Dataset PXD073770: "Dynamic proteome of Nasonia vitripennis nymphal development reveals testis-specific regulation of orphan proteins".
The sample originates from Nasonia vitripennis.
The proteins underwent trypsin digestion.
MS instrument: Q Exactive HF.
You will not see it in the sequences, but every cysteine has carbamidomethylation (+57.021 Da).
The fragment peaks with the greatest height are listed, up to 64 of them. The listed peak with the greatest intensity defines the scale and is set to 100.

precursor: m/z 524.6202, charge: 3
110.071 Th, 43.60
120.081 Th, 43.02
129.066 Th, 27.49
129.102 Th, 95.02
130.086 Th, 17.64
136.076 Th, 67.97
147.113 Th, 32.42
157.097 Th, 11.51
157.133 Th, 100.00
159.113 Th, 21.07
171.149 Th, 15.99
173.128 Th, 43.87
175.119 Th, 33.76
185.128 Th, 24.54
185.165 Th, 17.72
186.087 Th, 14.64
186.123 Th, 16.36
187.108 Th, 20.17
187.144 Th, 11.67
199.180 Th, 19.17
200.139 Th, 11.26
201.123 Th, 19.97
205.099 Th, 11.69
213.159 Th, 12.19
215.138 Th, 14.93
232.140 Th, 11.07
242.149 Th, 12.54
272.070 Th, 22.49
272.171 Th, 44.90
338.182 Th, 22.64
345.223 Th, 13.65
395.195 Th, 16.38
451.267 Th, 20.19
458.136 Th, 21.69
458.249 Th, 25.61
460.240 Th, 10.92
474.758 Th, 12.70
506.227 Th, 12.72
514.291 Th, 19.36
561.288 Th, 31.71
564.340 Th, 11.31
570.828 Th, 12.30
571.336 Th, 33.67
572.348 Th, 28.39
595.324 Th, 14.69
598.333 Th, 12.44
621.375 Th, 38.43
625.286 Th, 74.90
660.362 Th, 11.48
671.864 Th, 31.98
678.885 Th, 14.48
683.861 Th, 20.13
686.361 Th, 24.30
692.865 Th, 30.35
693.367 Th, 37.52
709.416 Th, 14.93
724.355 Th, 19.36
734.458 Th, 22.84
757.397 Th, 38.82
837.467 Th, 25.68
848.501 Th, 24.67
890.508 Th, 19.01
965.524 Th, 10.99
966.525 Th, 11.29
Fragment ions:
y1+ +K 147.11
y3+ +M[+15.9949]T 395.20
y5+ +TE 625.29
y6+ +V 724.36
y10++ 561.29
y12++ +HL 686.36
b2+ +IS 201.12
b3+ +H 338.18
b4+ +L 451.27
b5+ +L 564.34
b6+ +G 621.38
b7+ +L 734.46
b8+ +N 848.50
y1-H2O+ 129.10
y1-NH3+ 130.09
y4-CH4SO+ 460.24
y4-H2O+ 506.23
a2+ 173.13
imm H 110.07
Leading candidate: ISHLLGLNVTEM[+15.9949]TK (very high)
Mods: oxidation on M12; Calculated mass: 1570.8389 Da; Precursor error: -0.1 ppm; Bonds covered: 10 of 13; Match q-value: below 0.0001; Observed mass: 1570.839 Da; Residues whose order the peaks leave open: I1-S2, T10-E11, M12-T13